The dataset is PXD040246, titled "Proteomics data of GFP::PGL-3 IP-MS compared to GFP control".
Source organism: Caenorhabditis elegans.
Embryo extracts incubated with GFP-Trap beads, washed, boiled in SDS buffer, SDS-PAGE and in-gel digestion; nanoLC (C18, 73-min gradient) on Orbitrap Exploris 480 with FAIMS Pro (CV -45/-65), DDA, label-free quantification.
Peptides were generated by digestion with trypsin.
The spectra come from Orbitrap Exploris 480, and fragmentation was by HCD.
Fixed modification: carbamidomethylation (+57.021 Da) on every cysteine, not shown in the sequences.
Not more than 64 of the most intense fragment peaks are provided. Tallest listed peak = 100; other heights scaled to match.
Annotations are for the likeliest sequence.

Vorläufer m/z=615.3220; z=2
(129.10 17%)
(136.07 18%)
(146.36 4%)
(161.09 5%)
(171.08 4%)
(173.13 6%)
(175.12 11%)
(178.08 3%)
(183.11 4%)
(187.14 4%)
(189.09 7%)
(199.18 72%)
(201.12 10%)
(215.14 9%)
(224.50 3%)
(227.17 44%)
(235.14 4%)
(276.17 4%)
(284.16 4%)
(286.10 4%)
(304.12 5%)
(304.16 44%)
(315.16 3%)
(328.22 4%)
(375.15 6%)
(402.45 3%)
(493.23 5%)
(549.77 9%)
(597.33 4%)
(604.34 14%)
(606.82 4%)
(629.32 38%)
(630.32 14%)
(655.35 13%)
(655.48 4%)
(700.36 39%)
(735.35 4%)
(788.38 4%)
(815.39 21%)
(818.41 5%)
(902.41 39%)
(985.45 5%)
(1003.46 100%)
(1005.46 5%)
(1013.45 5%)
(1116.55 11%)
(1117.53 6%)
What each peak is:
* 175.12 = y1 +R
* 304.16 = y2 +E
* 629.32 = y5 +PID
* 315.16 = y5^2
* 700.36 = y6 +A
* 815.39 = y7 +D
* 902.41 = y8 +S
* 1003.46 = y9 +T
* 1116.55 = y10 +L
* 227.17 = b2 +IL
* 328.22 = b3 +T
* 985.45 = y9-18
* 493.23 = y9-18^2
* 549.77 = y10-18^2
* 199.18 = a2
* 161.09 = int(TS-28)
* 171.08 = int(TS-18)
* 187.14 = int(LT-28)
* 189.09 = int(TS)
* 215.14 = int(LT)
* 375.15 = int(TSDA)
Top hit: ILTSDAPIDER (confidence 99%)
Modifications: none
Monoisotopic mass: 1228.6299 Da
Matched intensity: 74%
Cleavages seen: 8 of 10
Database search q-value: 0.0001
Precursor neutral mass: 1228.629 Da